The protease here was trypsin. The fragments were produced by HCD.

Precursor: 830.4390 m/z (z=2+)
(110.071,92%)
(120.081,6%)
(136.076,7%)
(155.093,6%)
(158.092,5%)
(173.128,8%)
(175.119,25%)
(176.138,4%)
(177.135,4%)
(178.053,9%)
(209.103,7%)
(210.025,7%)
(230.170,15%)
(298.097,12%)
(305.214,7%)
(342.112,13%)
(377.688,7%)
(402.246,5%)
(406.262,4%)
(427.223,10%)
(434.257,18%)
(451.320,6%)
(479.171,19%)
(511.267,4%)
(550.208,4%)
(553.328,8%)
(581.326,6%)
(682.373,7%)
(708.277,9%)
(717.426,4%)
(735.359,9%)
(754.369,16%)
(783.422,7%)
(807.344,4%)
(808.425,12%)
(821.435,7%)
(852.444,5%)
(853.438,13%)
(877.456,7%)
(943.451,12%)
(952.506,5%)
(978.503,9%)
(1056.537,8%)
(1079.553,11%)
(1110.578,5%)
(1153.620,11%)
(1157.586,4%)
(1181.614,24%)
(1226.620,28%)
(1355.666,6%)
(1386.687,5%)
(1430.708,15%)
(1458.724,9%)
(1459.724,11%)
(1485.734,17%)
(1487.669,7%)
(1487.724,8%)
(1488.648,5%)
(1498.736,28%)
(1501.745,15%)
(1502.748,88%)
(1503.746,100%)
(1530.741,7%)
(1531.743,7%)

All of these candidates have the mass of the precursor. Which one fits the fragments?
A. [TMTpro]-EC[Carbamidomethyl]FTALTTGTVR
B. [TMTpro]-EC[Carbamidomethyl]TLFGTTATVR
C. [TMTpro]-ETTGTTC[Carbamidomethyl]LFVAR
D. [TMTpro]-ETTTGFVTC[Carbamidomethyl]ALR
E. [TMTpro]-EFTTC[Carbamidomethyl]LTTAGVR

Candidate E: [TMTpro]-EFTTC[Carbamidomethyl]LTTAGVR.

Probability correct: 99%
Ions assigned: [(120.08, "imm. F"), (158.09, "y1-17"), (175.12, "y1"), (305.21, "whole tag"), (402.25, "y4"), (406.26, "a1"), (434.26, "b1"), (553.33, "a2"), (581.33, "b2"), (682.37, "b3"), (717.43, "y7"), (783.42, "b4"), (821.44, "precursor-18^2"), (877.46, "y8"), (943.45, "b5"), (978.50, "y9"), (1056.54, "b6"), (1079.55, "y10"), (1157.59, "b7"), (1226.62, "y11"), (1386.69, "b10")]